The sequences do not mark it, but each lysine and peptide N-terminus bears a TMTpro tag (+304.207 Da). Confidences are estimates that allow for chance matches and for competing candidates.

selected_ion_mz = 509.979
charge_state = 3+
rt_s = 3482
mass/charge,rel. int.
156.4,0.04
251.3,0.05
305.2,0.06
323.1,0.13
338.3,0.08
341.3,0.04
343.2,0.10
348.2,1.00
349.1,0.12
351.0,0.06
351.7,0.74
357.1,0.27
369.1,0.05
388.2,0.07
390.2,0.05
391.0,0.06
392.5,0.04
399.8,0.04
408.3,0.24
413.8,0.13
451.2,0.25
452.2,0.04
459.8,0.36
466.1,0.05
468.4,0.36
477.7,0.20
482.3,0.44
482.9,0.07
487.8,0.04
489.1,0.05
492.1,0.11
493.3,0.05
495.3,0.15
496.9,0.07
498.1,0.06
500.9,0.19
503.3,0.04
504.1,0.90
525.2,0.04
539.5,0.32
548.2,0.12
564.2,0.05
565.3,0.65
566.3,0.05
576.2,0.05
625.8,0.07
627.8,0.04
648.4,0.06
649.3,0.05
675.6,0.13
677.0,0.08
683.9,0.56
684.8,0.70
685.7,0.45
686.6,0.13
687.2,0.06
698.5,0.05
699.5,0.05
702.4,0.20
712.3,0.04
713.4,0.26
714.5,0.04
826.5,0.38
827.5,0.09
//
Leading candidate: LTGHLHNK
Match confidence: 95%
PTMs: only the fixed ones; Chemical formula: C56[13C]14H116N16[15N]4O17; Calculated mass: 1526.9178 Da; Matched intensity: 53%; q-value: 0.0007; Protein match: GPN-loop GTPase 1 (Gpn1, Q8VCE2); Protein positions: 39-46; Precursor neutral mass: 1526.915 Da
Assignments:
348.2: b4-H2O++
351.7: y3++
357.1: b4++
390.2: a1+
408.3: y4++
413.8: b5++
451.2: y1+
452.2: y1+ M+1
482.3: b6++
504.1: precursor-H2O+++
539.5: b7++
565.3: y2+
566.3: y2+ M+1
576.2: b3+
702.4: y3+
713.4: b4+
714.5: b4+ M+1
826.5: b5+
827.5: b5+ M+1

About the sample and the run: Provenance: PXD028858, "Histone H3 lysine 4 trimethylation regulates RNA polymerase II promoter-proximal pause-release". Species: Mus musculus. Conditions of this sample: strain: E14 embryonic stem cells, DPY30-mAID; material: cells; extract: immunoprecipitate; mixed conditions: vehicle (DMSO) 0 h and auxin 8 h; anti-RNA polymerase II and IgG control pull-downs. The protease here was trypsin. Spectra were acquired by CID fragmentation; the instrument was Orbitrap Fusion Lumos. The fragment scans are low resolution (about ±0.5 m/z).